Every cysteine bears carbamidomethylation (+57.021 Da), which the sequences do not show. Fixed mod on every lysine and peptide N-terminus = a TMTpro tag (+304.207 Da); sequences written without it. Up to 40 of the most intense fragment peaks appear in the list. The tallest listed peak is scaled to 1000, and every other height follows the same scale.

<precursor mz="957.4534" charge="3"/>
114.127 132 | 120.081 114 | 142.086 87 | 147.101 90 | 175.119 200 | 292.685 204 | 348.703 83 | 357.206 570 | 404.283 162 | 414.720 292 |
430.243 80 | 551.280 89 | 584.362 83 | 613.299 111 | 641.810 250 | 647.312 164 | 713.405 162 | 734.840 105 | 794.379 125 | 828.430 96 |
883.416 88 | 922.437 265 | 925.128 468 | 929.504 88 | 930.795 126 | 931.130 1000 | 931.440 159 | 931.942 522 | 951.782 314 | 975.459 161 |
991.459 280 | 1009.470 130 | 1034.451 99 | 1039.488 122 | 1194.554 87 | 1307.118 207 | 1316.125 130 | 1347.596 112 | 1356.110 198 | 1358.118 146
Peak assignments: imm(F) (120.081), y1+ (175.119), y5++ (292.685), y6++ (357.206), b1+ (404.283), y7++ (414.720), y5+ (584.362), y12++ (613.299), y13++ (641.810), b2+ (647.312), y6+ (713.405), y15++ (734.840), b3+ (794.379), y7+ (828.430), b4+ (922.437), y20++ (931.440), parent-NH3+++ (951.782), b5-H2O+ (991.459), b5+ (1009.470)
Peptide: VY[+79.9663]FQSPPGAAGEGPGGADDEGPVRR
Estimated confidence: 99%
Formula: C115[13C]7H186N33[15N]2O43P; Calculated monoisotopic mass: 2869.3357 Da; Mass error: +0.9 ppm; Backbone bonds with an ion: 12 of 24; Observed mass: 2869.338 Da; Order taken from the database: P6-A10, G11-E12, P14-D18, G21-R24

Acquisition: Biological source: Homo sapiens. Sample details: material: pancreatic cancer cells. The proteins had been digested by trypsin. These are HCD spectra acquired on Orbitrap Exploris 480.